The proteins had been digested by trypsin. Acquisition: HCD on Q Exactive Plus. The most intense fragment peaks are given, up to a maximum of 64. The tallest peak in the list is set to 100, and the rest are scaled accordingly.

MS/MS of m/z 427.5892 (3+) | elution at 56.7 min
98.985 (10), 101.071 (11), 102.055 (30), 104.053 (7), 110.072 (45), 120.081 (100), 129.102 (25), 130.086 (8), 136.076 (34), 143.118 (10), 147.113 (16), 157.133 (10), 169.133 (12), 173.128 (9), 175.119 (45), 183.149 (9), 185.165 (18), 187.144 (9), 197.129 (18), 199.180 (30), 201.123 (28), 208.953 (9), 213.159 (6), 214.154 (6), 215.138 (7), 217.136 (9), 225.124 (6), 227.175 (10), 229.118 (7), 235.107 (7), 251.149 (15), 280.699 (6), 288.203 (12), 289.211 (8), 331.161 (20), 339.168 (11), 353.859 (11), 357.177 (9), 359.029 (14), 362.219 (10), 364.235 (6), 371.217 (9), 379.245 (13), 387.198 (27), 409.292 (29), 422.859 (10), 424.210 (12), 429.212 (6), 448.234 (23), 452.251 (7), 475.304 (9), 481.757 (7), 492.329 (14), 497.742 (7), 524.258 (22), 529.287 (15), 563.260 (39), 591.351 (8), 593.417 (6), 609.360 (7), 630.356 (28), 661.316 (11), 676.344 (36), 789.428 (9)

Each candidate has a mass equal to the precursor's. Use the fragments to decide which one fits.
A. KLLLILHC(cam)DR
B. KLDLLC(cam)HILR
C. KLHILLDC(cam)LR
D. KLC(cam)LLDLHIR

Final answer: C, KLHILLDC(cam)LR. Matched b and y ions stand at 1 for A, 2 for B, 8 for C and 2 for D.

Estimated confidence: 0.99
Labelled peaks: 110.072 immonium H, 175.119 y1, 288.203 y2, 362.219 b3-NH3, 364.235 LHI internal, 379.245 b3, 448.234 y3, 475.304 b4-NH3, 492.329 b4, 563.260 y4, 676.344 y5, 789.428 y6